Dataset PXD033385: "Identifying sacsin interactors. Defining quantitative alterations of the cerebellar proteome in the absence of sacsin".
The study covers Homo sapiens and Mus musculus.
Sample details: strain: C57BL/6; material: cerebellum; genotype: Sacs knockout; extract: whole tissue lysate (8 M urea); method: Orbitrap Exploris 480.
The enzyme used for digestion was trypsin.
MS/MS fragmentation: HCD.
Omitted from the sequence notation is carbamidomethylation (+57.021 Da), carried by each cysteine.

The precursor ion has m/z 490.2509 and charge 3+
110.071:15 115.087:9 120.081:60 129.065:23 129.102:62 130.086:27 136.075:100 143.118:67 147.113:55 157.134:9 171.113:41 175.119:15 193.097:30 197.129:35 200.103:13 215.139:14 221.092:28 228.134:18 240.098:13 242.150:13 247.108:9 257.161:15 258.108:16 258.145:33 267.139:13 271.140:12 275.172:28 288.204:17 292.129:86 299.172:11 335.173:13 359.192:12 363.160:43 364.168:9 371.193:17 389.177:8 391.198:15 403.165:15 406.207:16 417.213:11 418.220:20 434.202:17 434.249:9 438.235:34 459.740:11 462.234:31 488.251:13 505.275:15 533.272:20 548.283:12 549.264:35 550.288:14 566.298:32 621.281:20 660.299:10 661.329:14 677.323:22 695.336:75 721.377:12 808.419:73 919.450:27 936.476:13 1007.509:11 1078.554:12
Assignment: VAGYAAQLEQYQK
Reliability: 99%
Runners-up: none
Formula: C66H101N17O21
Precursor error: -3.3 ppm
Share of listed intensity explained: 73%
Bond coverage: 11 of 12
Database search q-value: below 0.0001
Protein match: Alpha-soluble NSF attachment protein (Napa, Q9DB05)
Taxon: Mus musculus
Observed mass: 1467.731 Da
Stretches of unproven order: V1-A2
Peak identities:
110.071 15 unknown
115.087 9 unknown
120.081 60 unknown
129.065 23 int(AG)
129.102 62 y1-H2O
130.086 27 y1-NH3
136.075 100 imm Y
143.118 67 a2
147.113 55 y1
157.134 9 unknown
171.113 41 b2
175.119 15 unknown
193.097 30 int(GY-CO)
197.129 35 unknown
200.103 13 int(AQ)
215.139 14 unknown
221.092 28 int(GY)
228.134 18 b3
240.098 13 int(EQ-H2O)
242.150 13 int(QL)
247.108 9 unknown
257.161 15 y2-H2O
258.108 16 int(EQ)
258.145 33 y2-NH3
267.139 13 unknown
271.140 12 int(AAQ)
275.172 28 y2
288.204 17 unknown
292.129 86 int(QY)
299.172 11 unknown
335.173 13 unknown
359.192 12 unknown
363.160 43 unknown
364.168 9 unknown
371.193 17 int(QLE)
389.177 8 unknown
391.198 15 b4
403.165 15 unknown
406.207 16 unknown
417.213 11 unknown
418.220 20 unknown
434.202 17 int(YAAQ)
434.249 9 unknown
438.235 34 y3
459.740 11 y7-H2O(2+)
462.234 31 b5
488.251 13 unknown
505.275 15 a6
533.272 20 b6
548.283 12 y4-H2O
549.264 35 y4-NH3
550.288 14 unknown
566.298 32 y4
621.281 20 unknown
660.299 10 unknown
661.329 14 b7
677.323 22 y5-H2O
695.336 75 y5
721.377 12 unknown
808.419 73 y6
919.450 27 y7-NH3
936.476 13 y7
1007.509 11 y8
1078.554 12 y9